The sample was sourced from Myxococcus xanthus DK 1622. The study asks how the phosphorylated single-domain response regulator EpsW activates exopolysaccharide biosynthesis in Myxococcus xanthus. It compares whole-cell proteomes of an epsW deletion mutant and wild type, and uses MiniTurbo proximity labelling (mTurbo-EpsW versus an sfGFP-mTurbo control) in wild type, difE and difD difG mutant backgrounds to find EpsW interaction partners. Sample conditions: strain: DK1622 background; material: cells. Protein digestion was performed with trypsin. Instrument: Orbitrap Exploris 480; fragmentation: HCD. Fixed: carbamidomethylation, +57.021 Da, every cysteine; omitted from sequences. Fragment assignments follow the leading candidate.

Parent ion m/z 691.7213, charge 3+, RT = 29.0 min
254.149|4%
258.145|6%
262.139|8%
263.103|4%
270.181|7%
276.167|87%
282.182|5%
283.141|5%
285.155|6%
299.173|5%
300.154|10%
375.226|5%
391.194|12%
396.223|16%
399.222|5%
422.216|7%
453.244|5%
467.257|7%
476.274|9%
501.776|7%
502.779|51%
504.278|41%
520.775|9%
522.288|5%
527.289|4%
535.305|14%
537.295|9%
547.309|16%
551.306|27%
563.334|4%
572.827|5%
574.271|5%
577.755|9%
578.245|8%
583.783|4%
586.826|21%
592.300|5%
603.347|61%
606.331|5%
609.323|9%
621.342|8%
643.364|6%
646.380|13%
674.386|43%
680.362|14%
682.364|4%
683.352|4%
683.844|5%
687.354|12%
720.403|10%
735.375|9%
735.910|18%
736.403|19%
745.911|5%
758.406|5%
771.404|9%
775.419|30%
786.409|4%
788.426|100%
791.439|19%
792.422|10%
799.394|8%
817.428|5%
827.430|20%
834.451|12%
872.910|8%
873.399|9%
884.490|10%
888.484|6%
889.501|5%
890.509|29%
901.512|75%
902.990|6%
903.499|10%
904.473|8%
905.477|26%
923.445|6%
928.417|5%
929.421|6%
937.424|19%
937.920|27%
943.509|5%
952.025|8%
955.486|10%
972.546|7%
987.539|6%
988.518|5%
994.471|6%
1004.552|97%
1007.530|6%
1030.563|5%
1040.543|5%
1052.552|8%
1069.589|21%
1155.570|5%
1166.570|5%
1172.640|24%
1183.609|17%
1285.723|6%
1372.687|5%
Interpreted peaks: 270.181: b(3), 276.167: y(2), 282.182: int(PAL), 283.141: int(NPA), 285.155: int(AVN), 299.173: int(ALN), 300.154: int(AVE), 391.194: y(3), 396.223: b(8) 2+, 399.222: b(4), 422.216: int(HAVN), 502.779: b(10) 2+, 504.278: y(4), 535.305: y(10) 2+, 551.306: b(11) 2+, 586.826: b(12) 2+, 603.347: y(5), 643.364: b(13) 2+, 674.386: y(6), 720.403: b(7), 735.910: b(15) 2+, 745.911: y(14) 2+, 771.404: y(7)-NH3, 788.426: y(7), 791.439: b(8), 884.490: y(8)-NH3, 890.509: b(9), 901.512: y(8), 943.509: y(18)-NH3 2+, 952.025: y(18) 2+, 972.546: y(9), 987.539: y(19) 2+, 1004.552: b(10), 1069.589: y(10), 1172.640: b(12), 1285.723: b(13)
Likeliest peptide: VAVEAIHAVNPALNAVIDTR - 0.99
Modifications: none
Calculated monoisotopic mass: 2072.1378 Da
Precursor error: +2.0 ppm
Bonds covered: 17 of 19
From protein: Amidase family protein (MXAN_2852, Q1D8G0)
Position in protein: 31-50
Protein's organism: Myxococcus xanthus
Probable second peptide in the scan: SLNNQFASFIDK [z=2] - 262.139: y(2), 375.226: y(3), 522.288: y(4), 609.323: y(5), 680.362: y(6), 827.430: y(7), 955.486: y(8)